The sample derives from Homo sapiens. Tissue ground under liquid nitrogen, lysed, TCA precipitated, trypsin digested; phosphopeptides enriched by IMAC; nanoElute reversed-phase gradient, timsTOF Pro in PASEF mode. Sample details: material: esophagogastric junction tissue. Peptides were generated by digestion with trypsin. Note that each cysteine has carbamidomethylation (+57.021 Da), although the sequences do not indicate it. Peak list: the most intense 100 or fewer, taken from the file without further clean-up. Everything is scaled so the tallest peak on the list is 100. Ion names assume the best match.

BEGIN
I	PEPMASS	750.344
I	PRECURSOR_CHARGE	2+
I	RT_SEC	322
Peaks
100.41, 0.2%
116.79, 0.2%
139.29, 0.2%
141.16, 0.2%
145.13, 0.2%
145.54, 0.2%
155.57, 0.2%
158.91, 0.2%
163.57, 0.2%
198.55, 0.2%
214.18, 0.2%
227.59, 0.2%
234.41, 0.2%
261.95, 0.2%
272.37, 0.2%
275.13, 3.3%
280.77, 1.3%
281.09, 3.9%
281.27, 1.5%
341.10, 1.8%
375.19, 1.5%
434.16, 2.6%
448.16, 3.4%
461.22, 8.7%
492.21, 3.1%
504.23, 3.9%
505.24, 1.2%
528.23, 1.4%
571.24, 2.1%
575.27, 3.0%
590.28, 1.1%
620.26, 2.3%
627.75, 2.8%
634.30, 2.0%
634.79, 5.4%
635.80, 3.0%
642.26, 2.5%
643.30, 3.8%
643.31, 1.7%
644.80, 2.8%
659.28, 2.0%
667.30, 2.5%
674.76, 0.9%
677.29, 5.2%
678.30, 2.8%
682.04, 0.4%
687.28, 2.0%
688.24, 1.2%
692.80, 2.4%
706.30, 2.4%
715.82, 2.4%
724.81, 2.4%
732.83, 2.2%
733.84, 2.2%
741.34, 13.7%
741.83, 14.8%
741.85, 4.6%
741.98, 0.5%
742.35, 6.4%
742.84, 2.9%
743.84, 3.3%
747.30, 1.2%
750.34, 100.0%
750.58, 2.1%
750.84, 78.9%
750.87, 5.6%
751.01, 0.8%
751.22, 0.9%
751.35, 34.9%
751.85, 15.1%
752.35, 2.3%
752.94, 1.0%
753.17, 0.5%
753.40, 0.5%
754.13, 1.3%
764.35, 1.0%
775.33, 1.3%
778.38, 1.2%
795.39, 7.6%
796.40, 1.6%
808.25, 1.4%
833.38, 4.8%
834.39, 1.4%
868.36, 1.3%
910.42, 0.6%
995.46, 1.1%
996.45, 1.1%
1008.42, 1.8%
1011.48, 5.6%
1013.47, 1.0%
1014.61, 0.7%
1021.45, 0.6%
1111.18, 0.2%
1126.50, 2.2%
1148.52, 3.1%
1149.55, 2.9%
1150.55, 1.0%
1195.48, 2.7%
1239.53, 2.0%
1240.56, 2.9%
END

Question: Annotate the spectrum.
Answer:
375.19: y3
504.23: y4
667.30: y5
795.39: y6
910.42: y7
1011.48: y8
1148.52: y9
643.30: y10 2+
590.28: b5
833.38: b7
996.45: b8
1239.53: b10
620.26: b10 2+
677.29: b11 2+
778.38: y6-NH3
634.30: y10-H2O 2+
634.79: y10-NH3 2+
687.28: b6-H2O
741.34: precursor-H2O 2+
741.83: precursor-NH3 2+
750.34: precursor 2+
505.24: y4 iso1
750.84: precursor 2+ iso1
796.40: y6 iso1
834.39: b7 iso1

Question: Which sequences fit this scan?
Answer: {"VDHHTDKYENNK": "almost certain"}